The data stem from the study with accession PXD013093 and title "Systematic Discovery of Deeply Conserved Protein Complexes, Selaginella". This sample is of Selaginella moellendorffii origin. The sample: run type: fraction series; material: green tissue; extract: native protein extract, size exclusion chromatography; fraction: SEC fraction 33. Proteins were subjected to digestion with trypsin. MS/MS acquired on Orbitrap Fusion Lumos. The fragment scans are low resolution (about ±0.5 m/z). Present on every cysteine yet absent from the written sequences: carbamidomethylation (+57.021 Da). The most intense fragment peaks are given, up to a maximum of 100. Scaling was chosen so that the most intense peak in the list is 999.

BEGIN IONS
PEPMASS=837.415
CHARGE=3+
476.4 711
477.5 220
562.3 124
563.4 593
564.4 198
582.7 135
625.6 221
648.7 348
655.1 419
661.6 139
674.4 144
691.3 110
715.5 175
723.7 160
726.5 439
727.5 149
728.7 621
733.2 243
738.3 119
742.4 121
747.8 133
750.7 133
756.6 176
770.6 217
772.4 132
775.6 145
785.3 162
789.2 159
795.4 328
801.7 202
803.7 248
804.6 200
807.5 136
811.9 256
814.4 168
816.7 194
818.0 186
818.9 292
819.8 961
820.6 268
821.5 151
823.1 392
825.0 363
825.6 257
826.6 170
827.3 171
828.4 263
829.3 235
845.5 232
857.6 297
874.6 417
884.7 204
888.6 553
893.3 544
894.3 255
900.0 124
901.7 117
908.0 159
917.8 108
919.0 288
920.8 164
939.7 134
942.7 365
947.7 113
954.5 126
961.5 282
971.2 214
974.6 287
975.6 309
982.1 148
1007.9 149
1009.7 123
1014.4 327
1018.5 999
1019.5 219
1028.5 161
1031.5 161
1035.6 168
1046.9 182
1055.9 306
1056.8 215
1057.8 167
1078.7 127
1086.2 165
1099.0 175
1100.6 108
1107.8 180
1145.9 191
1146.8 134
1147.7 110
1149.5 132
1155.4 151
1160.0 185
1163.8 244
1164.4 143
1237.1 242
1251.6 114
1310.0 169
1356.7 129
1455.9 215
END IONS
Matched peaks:
* 476.4 = y4
* 728.7 = b14++
* 563.4 = y5
* 893.3 = b17++
* 726.5 = y6
* 655.1 = b13++
* 942.7 = y8
* 919.0 = y16++
* 974.6 = b18++
* 1163.8 = y21++
* 733.2 = y12++
* 477.5 = y4 isotope
* 1455.9 = b14
* 564.4 = y5 isotope
* 1145.9 = b12
* 785.3 = b15++
* 727.5 = y6 isotope
* 775.6 = b8
* 1146.8 = b12 isotope
* 1078.7 = y19++
Rank 1: AILGGVYTAAEVYM(+15.99)LTDYSPGFR (confidence 0.99)
PTMs: oxidation on M14; Elemental formula: C115H172N26O35S; Share of listed intensity explained: 27%; Bonds covered: 12 of 22; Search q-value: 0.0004; Observed mass: 2509.223 Da